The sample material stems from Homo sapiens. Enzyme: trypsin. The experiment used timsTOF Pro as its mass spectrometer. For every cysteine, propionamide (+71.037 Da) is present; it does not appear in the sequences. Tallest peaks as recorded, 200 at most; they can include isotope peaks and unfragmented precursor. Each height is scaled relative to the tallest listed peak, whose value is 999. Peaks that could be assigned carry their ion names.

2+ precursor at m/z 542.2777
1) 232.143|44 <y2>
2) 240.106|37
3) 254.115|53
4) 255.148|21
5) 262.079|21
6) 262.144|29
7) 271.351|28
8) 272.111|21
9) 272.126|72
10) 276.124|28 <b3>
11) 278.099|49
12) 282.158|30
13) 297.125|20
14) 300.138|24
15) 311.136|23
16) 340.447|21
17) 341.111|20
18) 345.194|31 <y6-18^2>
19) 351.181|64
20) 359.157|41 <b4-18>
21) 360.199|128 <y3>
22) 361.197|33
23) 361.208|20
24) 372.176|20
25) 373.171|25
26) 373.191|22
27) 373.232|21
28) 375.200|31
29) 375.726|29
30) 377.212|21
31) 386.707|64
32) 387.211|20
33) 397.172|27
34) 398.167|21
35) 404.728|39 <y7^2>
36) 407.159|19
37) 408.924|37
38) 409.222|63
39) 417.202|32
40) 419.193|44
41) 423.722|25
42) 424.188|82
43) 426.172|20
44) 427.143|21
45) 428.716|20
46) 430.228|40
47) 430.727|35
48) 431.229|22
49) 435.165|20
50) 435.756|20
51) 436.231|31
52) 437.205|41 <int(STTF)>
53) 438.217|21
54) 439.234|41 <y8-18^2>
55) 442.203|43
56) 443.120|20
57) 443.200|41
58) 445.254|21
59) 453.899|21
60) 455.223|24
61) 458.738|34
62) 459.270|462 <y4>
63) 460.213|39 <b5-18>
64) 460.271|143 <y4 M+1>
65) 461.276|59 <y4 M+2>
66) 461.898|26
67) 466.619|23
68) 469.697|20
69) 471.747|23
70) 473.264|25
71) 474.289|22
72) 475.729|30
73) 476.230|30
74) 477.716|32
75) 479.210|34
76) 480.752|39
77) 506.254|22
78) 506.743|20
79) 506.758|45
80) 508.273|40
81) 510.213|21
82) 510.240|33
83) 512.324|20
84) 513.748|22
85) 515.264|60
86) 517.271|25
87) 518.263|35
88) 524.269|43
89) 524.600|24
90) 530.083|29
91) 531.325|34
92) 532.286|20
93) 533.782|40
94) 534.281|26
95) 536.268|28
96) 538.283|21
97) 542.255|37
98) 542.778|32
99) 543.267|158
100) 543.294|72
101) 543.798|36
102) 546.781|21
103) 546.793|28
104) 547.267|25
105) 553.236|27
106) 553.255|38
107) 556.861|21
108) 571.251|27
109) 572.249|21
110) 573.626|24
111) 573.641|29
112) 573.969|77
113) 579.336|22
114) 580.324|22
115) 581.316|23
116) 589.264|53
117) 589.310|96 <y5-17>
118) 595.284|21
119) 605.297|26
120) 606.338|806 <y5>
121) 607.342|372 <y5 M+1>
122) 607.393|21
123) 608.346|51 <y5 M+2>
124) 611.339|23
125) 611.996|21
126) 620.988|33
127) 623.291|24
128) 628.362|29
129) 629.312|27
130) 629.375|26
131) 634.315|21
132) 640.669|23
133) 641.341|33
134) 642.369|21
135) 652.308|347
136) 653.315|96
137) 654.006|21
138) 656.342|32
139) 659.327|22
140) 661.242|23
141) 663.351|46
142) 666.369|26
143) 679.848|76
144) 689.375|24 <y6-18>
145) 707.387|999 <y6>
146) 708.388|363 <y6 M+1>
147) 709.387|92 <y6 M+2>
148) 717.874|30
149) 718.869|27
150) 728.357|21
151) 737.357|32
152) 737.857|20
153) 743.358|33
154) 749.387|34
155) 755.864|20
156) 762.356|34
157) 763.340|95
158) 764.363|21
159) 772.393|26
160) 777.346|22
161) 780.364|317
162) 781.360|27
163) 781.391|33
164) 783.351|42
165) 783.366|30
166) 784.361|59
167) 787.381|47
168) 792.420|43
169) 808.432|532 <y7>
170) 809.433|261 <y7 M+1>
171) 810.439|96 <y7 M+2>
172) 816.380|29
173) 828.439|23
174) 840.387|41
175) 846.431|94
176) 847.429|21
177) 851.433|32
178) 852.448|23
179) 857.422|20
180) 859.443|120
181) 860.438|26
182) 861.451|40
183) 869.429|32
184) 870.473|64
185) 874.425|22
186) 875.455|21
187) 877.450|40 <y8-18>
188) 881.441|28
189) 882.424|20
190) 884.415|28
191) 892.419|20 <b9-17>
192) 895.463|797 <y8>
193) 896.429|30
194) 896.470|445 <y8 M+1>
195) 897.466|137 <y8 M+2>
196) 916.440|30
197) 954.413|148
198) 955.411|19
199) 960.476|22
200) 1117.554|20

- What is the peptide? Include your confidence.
  STSTTFVQGR, firm

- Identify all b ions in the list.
  b3.

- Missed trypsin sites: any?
  Missed sites: 0.

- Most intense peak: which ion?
  That's y6 at m/z 707.387, in other words the last 6 residues (TFVQGR), charge 1+.

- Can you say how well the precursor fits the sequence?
  We calculate m/z 542.2751, so the error is +4.8 ppm.